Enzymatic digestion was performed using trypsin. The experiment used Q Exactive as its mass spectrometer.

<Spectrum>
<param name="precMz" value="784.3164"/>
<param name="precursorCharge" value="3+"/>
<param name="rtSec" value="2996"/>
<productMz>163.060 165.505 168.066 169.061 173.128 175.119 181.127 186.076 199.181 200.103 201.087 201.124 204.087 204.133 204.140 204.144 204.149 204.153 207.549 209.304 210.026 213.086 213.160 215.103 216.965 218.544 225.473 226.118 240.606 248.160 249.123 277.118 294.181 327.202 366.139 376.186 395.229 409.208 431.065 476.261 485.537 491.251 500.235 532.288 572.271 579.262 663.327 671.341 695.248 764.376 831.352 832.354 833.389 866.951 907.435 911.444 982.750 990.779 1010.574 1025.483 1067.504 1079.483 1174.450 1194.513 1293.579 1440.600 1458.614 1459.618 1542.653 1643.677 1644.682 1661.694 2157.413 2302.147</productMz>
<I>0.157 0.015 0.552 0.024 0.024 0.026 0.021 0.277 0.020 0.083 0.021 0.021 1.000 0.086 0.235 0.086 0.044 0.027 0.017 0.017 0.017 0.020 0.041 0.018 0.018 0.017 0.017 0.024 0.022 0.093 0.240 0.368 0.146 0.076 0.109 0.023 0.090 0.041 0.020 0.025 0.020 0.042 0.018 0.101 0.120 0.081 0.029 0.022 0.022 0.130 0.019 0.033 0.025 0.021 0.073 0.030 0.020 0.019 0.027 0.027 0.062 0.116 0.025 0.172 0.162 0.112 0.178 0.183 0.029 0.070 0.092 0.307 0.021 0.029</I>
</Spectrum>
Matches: {"EGSC[Carbamidomethyl]N[Glycan:HexNAc2Hex3]FTMHFTK": "90%"}
Modified residues: carbamidomethylation on C4 and an N-glycan of composition HexNAc2Hex3 on N5
Molecular formula: C96H147N19O45S2
Intensity explained: 52%
Neutral mass: 2349.927 Da
Stretches of unproven order: E1-C4, T11-K12
Assigned peaks:
168.066  ox HexNAc-2H2O
169.061  b2-H2O+
186.076  ox HexNAc-H2O
204.087  ox HexNAc
248.160  y2+
249.123  int FT
366.139  ox HexHexNAc
395.229  y3+
532.288  y4+
663.327  y5+
695.248  b6+
764.376  y6+
831.352  Y1++
911.444  y7+
1025.483  y8+
1458.614  Y0+
1459.618  Y0+ M+1
1661.694  Y1+